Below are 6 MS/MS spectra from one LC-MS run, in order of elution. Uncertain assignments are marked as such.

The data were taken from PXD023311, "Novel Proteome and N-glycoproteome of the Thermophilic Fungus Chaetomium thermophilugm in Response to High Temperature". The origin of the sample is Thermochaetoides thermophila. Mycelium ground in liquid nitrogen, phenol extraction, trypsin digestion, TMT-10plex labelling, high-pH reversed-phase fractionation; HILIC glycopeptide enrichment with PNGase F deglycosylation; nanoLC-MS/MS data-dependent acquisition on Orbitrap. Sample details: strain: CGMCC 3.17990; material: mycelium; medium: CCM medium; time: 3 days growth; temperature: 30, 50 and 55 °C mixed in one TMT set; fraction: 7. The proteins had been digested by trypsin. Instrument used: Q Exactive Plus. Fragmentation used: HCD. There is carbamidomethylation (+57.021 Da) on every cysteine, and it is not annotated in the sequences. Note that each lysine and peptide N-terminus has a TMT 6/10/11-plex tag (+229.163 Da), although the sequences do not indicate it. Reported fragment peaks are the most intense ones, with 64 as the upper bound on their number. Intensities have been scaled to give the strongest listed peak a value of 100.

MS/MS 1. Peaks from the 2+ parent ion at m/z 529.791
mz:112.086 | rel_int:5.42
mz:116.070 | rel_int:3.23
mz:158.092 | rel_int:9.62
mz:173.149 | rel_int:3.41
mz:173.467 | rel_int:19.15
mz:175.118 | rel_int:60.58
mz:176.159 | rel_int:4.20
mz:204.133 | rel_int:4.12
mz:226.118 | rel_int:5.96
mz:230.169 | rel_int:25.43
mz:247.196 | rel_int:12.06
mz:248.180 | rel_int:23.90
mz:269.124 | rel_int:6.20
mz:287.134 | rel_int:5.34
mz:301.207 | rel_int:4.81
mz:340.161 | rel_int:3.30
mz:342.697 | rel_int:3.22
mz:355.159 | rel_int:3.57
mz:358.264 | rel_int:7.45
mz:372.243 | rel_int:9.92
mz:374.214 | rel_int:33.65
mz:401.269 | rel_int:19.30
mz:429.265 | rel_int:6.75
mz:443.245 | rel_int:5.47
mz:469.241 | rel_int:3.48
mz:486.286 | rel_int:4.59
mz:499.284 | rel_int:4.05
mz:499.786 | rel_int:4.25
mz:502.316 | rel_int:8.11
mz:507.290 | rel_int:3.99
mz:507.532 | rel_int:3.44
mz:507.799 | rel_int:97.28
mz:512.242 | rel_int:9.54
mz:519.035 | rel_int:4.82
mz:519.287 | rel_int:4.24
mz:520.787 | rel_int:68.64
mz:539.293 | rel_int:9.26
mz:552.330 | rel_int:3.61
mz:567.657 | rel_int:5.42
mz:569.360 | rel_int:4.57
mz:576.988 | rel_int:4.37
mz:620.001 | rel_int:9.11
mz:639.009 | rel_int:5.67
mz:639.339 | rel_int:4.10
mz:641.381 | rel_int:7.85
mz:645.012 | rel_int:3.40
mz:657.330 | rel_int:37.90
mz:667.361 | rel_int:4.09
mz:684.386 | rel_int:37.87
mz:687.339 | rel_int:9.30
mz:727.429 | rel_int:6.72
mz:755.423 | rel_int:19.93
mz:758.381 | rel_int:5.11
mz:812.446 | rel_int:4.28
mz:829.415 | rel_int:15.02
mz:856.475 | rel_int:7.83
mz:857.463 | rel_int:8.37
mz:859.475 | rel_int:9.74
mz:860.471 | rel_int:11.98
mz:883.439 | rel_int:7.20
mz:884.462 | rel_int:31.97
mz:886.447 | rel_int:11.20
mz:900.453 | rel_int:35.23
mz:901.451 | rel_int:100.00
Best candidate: unidentified
Measured neutral mass: 1057.567 Da

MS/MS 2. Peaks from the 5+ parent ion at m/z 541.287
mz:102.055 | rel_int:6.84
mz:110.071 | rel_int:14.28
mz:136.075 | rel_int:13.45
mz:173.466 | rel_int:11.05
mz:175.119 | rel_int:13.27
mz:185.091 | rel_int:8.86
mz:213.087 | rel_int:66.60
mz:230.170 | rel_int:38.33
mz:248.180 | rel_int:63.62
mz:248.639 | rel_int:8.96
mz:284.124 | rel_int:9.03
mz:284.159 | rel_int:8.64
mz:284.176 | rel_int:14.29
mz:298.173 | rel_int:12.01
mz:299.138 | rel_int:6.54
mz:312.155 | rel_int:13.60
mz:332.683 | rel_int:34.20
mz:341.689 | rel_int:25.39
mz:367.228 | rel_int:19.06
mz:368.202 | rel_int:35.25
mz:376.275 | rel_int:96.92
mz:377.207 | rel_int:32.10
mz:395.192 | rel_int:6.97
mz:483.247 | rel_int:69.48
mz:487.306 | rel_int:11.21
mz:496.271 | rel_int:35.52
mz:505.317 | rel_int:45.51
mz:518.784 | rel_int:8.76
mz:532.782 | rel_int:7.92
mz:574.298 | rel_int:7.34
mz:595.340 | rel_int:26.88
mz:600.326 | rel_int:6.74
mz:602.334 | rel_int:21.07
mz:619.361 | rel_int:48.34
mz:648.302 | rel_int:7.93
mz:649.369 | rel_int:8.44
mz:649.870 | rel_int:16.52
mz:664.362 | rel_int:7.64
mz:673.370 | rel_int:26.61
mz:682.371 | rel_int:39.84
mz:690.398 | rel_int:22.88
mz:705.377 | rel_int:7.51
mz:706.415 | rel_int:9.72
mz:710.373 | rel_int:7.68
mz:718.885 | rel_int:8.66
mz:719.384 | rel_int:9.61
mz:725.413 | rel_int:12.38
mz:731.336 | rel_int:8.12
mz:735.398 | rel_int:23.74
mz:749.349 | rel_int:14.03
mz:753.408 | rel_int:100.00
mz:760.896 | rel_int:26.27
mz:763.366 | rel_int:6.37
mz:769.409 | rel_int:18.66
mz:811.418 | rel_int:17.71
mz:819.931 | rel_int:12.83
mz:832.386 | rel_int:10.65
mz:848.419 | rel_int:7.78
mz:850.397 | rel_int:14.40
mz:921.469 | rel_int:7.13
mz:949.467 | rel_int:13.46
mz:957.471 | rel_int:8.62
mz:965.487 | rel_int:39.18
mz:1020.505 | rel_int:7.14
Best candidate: unknown
Measured neutral mass: 2701.399 Da

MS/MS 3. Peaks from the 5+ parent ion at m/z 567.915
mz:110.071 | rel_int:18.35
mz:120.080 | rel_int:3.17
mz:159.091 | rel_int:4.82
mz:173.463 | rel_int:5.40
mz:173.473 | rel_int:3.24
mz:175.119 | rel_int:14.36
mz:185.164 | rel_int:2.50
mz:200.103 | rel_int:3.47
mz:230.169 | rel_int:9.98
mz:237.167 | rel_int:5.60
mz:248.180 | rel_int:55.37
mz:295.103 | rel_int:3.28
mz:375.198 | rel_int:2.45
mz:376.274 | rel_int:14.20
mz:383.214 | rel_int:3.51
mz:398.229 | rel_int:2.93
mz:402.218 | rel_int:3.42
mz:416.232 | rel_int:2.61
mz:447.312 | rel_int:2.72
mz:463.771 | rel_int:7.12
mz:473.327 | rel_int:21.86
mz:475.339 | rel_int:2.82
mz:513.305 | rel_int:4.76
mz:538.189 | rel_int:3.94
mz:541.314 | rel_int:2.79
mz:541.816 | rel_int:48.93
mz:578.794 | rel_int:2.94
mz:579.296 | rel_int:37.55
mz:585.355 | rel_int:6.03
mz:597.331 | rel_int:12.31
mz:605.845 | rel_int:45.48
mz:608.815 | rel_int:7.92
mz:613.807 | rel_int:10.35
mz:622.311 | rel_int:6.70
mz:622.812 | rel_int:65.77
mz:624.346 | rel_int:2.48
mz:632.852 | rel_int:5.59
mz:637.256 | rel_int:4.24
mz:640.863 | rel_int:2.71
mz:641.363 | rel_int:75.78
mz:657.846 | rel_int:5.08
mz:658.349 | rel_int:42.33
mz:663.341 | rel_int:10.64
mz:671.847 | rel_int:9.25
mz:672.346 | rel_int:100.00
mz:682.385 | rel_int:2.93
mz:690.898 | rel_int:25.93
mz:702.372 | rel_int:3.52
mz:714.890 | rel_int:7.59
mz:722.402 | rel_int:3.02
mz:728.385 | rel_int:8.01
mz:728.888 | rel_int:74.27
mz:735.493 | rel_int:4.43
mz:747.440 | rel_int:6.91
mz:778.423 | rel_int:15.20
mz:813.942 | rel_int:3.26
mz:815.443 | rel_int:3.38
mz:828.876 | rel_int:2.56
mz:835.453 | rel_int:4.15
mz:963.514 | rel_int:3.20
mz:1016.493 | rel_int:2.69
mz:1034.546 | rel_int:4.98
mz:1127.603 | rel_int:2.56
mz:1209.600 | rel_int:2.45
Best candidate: no peptide assigned
Measured neutral mass: 2834.539 Da

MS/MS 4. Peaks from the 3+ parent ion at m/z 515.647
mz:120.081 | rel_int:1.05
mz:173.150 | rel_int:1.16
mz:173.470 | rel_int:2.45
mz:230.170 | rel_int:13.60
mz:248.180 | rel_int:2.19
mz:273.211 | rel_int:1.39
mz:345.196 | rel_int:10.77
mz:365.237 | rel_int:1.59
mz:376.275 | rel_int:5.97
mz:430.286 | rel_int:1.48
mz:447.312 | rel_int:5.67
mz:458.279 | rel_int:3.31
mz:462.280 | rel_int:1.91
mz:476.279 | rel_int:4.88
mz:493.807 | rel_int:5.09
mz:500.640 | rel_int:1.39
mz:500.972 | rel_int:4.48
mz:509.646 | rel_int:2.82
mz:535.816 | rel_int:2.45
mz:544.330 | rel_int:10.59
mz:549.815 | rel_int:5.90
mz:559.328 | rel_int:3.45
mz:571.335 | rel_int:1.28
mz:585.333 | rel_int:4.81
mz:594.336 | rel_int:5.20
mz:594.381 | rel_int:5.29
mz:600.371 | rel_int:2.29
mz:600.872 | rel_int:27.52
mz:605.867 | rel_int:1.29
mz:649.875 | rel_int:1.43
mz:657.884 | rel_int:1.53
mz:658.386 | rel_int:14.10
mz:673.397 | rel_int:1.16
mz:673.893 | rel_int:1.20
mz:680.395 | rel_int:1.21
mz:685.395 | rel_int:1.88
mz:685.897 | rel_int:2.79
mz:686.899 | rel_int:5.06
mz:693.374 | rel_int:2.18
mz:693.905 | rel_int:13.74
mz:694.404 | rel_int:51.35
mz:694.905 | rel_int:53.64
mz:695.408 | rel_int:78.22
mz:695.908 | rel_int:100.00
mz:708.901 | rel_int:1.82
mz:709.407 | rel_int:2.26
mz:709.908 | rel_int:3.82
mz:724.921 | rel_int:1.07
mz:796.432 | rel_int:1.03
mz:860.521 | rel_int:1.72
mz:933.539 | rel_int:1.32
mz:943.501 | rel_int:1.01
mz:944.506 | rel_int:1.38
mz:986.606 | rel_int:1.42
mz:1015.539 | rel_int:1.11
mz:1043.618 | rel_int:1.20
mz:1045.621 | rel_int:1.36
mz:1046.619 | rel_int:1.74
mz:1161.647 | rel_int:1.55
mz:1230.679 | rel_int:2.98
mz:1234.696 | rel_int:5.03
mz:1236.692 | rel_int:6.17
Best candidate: unknown
Measured neutral mass: 1543.919 Da

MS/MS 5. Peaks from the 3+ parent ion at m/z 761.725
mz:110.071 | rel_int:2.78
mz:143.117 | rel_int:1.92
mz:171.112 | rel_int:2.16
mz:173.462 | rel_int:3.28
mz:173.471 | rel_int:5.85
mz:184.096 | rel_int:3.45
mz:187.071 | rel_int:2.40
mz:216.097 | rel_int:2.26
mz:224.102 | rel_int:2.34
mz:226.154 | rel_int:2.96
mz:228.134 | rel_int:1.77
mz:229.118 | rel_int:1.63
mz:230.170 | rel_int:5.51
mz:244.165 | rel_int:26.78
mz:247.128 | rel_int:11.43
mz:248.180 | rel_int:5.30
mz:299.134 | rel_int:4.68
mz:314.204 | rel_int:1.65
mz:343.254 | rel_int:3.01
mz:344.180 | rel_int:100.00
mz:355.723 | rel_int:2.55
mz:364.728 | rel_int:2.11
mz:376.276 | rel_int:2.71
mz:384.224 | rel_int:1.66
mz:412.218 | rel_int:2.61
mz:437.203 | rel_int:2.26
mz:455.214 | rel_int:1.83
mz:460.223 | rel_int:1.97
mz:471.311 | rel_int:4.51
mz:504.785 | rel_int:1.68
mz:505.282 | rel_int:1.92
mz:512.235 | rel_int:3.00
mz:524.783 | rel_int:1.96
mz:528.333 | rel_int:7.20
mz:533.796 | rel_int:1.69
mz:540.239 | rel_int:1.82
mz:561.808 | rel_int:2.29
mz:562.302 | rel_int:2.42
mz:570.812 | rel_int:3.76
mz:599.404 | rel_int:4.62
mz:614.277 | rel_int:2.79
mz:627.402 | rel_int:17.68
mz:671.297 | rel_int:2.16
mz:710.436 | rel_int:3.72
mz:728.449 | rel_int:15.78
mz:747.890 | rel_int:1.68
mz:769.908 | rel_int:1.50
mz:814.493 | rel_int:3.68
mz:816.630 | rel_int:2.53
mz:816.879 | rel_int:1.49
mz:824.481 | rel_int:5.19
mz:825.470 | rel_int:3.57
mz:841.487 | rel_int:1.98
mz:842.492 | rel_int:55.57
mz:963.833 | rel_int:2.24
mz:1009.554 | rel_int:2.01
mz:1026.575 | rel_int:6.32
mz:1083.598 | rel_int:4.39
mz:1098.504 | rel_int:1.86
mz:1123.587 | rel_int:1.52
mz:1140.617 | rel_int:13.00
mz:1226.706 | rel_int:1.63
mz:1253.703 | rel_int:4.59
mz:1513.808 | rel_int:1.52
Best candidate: unassigned
Measured neutral mass: 2282.153 Da

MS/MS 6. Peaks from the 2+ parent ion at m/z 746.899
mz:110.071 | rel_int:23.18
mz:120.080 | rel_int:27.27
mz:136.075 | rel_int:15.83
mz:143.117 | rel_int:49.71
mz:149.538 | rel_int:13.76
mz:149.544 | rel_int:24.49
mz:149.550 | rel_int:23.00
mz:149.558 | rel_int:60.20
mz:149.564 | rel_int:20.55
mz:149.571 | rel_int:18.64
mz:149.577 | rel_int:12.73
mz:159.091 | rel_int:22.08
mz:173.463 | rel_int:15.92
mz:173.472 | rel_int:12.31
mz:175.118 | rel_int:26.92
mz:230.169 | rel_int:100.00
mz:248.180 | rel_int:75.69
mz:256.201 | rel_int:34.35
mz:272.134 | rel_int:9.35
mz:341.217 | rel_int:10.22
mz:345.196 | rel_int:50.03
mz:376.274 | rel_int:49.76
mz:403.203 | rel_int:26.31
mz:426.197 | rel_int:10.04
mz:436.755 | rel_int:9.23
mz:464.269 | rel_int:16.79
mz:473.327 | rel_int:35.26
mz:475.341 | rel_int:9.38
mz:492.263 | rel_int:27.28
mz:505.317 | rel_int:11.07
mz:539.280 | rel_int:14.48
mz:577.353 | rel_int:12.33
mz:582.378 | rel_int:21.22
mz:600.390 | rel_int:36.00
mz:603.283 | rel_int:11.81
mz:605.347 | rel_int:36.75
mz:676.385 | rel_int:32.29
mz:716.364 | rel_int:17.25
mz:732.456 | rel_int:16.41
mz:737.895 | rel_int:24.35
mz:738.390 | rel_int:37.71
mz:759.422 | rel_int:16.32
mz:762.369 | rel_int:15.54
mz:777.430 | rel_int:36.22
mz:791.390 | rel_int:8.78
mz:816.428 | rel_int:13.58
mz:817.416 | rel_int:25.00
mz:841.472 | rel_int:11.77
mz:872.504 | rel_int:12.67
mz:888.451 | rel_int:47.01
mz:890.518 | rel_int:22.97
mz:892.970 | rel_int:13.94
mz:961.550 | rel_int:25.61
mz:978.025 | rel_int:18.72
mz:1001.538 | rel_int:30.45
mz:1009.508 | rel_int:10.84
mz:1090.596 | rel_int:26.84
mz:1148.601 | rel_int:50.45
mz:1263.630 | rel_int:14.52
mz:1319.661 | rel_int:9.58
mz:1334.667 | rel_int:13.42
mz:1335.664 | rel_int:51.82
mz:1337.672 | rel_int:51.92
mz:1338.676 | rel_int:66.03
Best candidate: unknown
Measured neutral mass: 1491.783 Da